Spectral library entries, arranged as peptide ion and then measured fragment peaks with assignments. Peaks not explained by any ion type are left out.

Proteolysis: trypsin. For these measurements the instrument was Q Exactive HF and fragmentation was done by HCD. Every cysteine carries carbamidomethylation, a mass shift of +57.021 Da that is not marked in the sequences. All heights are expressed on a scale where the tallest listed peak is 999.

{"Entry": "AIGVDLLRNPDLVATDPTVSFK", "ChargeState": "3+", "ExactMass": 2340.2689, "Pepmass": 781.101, "MZ": [120.08, 129.10, 130.09, 143.12, 147.11, 155.08, 157.10, 157.13, 169.10, 171.11, 173.09, 173.13, 181.10, 185.09, 185.13, 185.17, 187.11, 199.11, 199.18, 201.12, 212.10, 213.09, 213.16, 227.18, 229.12, 242.15, 270.18, 272.12, 280.17, 294.18, 298.18, 313.22, 326.17, 339.70, 341.22, 381.21, 385.21, 456.25, 480.28, 483.23, 569.33, 581.33, 582.82, 660.37, 678.38, 793.41, 838.51, 894.46, 943.52, 952.56, 965.50, 1001.04, 1064.56, 1079.08, 1164.64, 1277.72], "rel": [205, 272, 83, 81, 154, 44, 37, 999, 26, 102, 38, 46, 71, 26, 403, 76, 61, 70, 37, 78, 32, 97, 47, 29, 42, 325, 29, 50, 58, 82, 47, 136, 54, 31, 65, 279, 81, 42, 73, 44, 26, 25, 86, 34, 583, 76, 31, 119, 29, 53, 199, 66, 68, 87, 137, 69], "label": ["immonium F", "y1-18", "y1-17", "int. IG-28", "y1", "int. AT-18", "int. GV", "a2", "int. VS-18", "int. IG", "int. AT", "int. TV-28", "int. PT-18", "int. PD-28", "b2", "int. LV-28", "int. VS", "int. PT", "int. LL-28", "int. TV", "int. NP", "int. PD", "int. LV", "int. LL", "int. DL", "b3", "int. IGV", "int. GVD", "int. PTV-18", "y2", "int. PTV", "a4", "int. PDL", "y6(2+)", "b4", "y3", "int. IGVD", "b5", "y4", "int. RNPD", "b6", "y5", "b11(2+)", "y6-18", "y6", "y7", "b8", "y8", "y17(2+)", "b9", "y9", "y18(2+)", "y10", "y20(2+)", "b11", "b12"]}
Match probability: 0.99

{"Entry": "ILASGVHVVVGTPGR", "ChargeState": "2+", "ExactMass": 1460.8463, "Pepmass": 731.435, "MZ": [110.07, 112.09, 157.13, 158.09, 159.08, 175.12, 185.13, 198.09, 199.18, 209.14, 216.10, 226.12, 227.18, 232.14, 237.13, 244.13, 294.16, 298.21, 312.17, 315.17, 329.18, 329.19, 336.20, 357.21, 381.19, 414.27, 430.24, 435.27, 442.27, 452.26, 461.27, 487.26, 510.80, 513.34, 539.31, 541.33, 573.82, 582.83, 586.33, 609.34, 618.35, 650.40, 674.89, 678.39, 685.40, 722.43, 749.47, 777.46, 784.47, 876.53, 921.53, 975.60, 1020.60, 1077.62, 1164.65, 1235.69], "rel": [440, 59, 145, 58, 48, 425, 89, 43, 623, 126, 49, 64, 549, 58, 213, 58, 59, 138, 177, 87, 72, 329, 95, 45, 65, 56, 84, 41, 77, 45, 467, 501, 46, 72, 80, 79, 42, 267, 481, 81, 446, 106, 274, 318, 999, 172, 56, 211, 618, 132, 832, 84, 80, 185, 211, 357], "label": ["immonium H", "immonium R-17", "int. LA-28", "y1-17", "int. AS", "y1", "int. LA", "int. ASG-18", "a2", "int. VH-28", "int. ASG", "int. SGV-18", "b2", "y2", "int. VH", "int. SGV", "int. GVH", "b3", "y3-17", "int. ASGV", "int. LASG", "y3", "int. VHV", "int. VVGT", "int. SGVH", "a5", "y4", "int. VHVV", "b5", "y9-18(2+)", "y9(2+)", "y5", "y10(2+)", "a6", "y11(2+)", "b6", "y12-18(2+)", "y12(2+)", "y6", "y13-18(2+)", "y13(2+)", "a7", "y14(2+)", "b7", "y7", "p-18(2+)", "a8", "b8", "y8", "b9", "y9", "b10", "y10", "y11", "y12", "y13"]}
Match probability: 0.99